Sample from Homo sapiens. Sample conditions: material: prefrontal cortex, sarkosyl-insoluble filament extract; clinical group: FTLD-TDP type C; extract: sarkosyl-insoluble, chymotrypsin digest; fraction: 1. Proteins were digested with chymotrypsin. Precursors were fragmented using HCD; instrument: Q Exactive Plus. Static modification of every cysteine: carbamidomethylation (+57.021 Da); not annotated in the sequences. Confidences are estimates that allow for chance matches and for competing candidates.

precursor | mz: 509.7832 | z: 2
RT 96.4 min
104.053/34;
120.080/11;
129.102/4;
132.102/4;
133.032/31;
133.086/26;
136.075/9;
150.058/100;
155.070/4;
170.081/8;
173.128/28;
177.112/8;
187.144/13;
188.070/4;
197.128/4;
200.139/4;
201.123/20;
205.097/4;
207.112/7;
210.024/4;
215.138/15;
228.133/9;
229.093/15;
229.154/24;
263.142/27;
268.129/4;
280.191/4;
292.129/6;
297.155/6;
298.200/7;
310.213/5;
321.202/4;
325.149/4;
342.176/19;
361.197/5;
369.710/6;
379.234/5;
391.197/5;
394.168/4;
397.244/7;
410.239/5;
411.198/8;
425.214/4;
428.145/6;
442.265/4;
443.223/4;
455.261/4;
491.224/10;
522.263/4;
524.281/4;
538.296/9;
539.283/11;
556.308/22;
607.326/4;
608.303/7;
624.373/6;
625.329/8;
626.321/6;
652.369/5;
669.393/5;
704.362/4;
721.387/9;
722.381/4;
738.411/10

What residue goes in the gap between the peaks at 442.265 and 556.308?
Difference 114.043, in line with asparagine (N) (residue mass 114.043).

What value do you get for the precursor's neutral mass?
1017.552 Da, obtained as 2 × (m/z − 1.00728).

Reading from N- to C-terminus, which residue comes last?
M = methionine.

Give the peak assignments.
150.06 = y1 +M, 263.14 = y2 +L, 215.14 = b2 +LT, 442.27 = b4 +IN, 556.31 = b5 +N, 669.39 = b6 +I, 197.13 = b2-H2O, 310.21 = b3-H2O, 538.30 = b5-H2O, 539.28 = b5-NH3, 652.37 = b6-NH3, 738.41 = b7-H2O, 187.14 = a2, 342.18 = int. INN, 443.22 = int. TINN, 455.26 = int. INNI, 104.05 = imm(M)

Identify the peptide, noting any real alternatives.
LTINNISLM
ID confidence: high

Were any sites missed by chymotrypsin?
Yes: after L1 and L8 (2 in all).

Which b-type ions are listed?
b2, b4, b5 and b6.

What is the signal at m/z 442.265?
Ion b4 is the peak at m/z 442.265: the first 4 residues (LTIN), charge 1+.

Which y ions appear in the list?
y1 and y2.